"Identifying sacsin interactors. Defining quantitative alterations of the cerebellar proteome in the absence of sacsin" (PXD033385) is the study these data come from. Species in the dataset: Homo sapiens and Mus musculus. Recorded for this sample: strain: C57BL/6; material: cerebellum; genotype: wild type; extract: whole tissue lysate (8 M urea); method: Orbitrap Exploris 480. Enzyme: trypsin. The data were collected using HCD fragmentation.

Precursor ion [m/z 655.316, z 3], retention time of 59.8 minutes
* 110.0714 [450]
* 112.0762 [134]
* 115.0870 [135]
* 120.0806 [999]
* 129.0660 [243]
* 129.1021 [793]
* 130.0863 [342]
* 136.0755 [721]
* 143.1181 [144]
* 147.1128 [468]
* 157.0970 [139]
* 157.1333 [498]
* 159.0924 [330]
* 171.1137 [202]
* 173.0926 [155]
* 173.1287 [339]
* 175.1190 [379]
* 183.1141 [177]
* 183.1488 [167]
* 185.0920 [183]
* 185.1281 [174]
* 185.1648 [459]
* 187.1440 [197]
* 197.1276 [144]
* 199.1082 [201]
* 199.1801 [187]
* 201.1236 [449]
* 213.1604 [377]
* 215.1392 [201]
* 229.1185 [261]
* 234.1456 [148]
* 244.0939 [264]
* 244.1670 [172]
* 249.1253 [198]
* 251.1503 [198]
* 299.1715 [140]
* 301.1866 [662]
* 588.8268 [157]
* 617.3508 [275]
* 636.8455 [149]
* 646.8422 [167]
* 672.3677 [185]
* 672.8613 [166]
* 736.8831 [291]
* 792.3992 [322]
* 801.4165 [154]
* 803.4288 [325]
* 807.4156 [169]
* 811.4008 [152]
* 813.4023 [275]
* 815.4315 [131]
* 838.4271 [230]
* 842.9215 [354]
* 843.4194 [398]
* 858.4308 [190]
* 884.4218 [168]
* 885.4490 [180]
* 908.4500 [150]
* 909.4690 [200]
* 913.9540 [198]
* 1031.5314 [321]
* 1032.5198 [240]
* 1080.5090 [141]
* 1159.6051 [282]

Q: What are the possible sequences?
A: M(ox)TDQEAIQDLWQWRK
Match confidence: 0.99
Alternatives: -

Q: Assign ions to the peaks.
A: y1 at 147.1128, y4 at 617.3508, y5 at 803.4288, y7 at 1031.5314, y8 at 1159.6051, y9++ at 636.8455, y10++ at 672.3677, y11++ at 736.8831, y13++ at 858.4308, y1-H2O at 129.1021, y1-NH3 at 130.0863, y12-NH3++ at 792.3992, b2-CH4SO at 185.0920, imm(W) at 159.0924

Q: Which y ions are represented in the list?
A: y1, y4, y5, y7, y8, y9, y10, y11 and y13.

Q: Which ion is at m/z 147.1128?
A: The peak at m/z 147.1128 is the ion y1, which here means the last residue (K), charge 1+.

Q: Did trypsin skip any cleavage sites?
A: Cleavage was missed after R14, for a total of 1.